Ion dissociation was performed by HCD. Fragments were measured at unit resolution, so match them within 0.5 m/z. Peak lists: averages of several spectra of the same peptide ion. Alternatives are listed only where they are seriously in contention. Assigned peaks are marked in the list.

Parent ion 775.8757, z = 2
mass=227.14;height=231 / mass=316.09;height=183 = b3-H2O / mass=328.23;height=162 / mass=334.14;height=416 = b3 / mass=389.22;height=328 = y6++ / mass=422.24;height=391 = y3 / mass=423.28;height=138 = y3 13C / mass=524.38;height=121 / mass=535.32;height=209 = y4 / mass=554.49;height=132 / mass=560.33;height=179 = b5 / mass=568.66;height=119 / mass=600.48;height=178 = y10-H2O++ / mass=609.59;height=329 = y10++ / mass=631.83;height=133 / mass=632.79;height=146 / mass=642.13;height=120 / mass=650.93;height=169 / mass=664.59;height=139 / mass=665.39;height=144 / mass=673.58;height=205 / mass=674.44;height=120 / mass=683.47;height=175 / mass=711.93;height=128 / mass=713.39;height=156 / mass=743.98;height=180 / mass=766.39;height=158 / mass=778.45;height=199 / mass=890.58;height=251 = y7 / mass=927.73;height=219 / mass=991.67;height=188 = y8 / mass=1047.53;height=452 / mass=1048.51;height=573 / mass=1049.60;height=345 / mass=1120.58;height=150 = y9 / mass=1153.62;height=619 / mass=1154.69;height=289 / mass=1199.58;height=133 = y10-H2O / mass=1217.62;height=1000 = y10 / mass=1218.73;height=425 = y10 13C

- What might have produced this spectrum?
  1. GEM[Oxidation]PETLLEIM[Oxidation]QK (99%)

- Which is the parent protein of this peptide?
  Universal stress protein D (uspD, P0AAB8), residues 89 to 101.

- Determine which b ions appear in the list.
  b3 and b5.

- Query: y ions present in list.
  y3, y4, y6, y7, y8, y9 and y10.

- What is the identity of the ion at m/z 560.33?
  m/z 560.33 is b5: the first 5 residues (GEMPE), charge 1+.